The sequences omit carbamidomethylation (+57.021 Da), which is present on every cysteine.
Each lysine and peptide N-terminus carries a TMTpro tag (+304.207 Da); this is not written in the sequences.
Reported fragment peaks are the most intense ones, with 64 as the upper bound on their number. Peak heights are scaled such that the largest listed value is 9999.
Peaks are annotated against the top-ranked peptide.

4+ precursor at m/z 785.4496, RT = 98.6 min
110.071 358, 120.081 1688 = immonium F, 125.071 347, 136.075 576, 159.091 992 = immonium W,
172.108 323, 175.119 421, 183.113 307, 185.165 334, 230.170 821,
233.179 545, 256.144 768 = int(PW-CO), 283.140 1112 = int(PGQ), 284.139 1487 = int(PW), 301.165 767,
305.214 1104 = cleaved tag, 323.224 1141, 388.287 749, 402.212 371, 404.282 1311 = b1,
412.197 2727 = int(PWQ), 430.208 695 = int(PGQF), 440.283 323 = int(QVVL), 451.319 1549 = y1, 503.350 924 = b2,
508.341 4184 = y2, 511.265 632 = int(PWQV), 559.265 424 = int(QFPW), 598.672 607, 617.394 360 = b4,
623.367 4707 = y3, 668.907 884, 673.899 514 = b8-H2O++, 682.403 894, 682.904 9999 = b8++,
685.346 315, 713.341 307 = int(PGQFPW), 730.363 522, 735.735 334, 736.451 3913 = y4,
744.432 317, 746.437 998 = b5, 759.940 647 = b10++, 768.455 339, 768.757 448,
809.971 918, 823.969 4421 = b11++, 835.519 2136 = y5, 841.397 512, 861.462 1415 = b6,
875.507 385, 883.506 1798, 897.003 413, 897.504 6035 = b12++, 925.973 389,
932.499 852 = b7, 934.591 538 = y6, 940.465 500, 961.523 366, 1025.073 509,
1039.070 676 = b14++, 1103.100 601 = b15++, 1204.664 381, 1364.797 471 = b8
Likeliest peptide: VVGGEDAKPGQFPWQVVLN[Deamidated]GK (prob. 99%)
Modified residues: deamidation on N19
Chemical formula: C126[13C]21H231N29[15N]6O39
Calculated monoisotopic mass: 3137.7695 Da
Explained intensity: 77%
Bond coverage: 17 of 20
Observed mass: 3137.769 Da
Order not fixed by the main ion series: P9-G10, P13-W14

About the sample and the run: Species of origin: Homo sapiens. Proteins were proteolysed with trypsin. Acquisition details: instrument Orbitrap Exploris 480, fragmentation HCD.